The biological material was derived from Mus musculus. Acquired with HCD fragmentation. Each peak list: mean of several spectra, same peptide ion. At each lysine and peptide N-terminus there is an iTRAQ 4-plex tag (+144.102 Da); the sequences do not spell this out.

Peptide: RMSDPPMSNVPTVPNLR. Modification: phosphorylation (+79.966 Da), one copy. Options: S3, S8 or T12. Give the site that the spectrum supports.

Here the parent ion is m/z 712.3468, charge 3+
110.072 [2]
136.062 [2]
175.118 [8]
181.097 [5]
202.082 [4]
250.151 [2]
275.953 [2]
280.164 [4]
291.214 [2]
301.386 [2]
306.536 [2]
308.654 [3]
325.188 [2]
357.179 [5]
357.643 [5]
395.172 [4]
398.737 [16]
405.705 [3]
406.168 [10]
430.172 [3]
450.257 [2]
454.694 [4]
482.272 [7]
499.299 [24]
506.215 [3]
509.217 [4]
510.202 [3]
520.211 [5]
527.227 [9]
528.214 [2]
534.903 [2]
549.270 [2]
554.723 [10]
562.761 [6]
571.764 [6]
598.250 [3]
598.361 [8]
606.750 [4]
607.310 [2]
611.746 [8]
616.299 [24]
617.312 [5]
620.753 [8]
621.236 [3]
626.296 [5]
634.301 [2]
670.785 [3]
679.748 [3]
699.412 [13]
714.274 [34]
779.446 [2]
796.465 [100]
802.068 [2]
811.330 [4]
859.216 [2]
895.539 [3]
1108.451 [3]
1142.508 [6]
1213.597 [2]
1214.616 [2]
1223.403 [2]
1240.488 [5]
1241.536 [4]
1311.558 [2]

ion(s): b4^2 at 357.643, b5^2 at 406.168 and b4 at 714.274 | fits: S3 | does not fit: S8. The ions y7^2 at 398.737, b4 at 714.274 and y7 at 796.465 fit S3 and not T12. S3 carries the modification: RMS[+79.9663]DPPMSNVPTVPNLR.

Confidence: 99%
Assignments: 796.465 y7 | 714.274 b4 | 616.299 b4-H3PO4 | 499.299 y4 | 398.737 y7^2 | 699.412 y6 | 406.168 b5^2 | 554.723 b8-H2O^2 | 527.227 int(PPMSN) | 620.753 b9^2 | 598.361 y5 | 611.746 b9-H2O^2 | 175.118 y1 | 482.272 y4-NH3 | 571.764 b9-H3PO4^2 | 1142.508 b9-H3PO4 | 1240.488 b9 | 357.643 b4^2 | 520.211 b7^2 | 626.296 int(PPMSNV) | 617.312 b4-H3PO4+i | 357.179 b5-H3PO4^2 | 202.082 int(SN) | 811.330 b5 | 454.694 b6^2 | 405.705 b6-H3PO4^2 | 895.539 y8 | 430.172 int(PMSN) | 308.654 b4-H3PO4^2 | 1108.451 b8-H2O | 779.446 y7-NH3 | 325.188 int(PNL) | 250.151 y4^2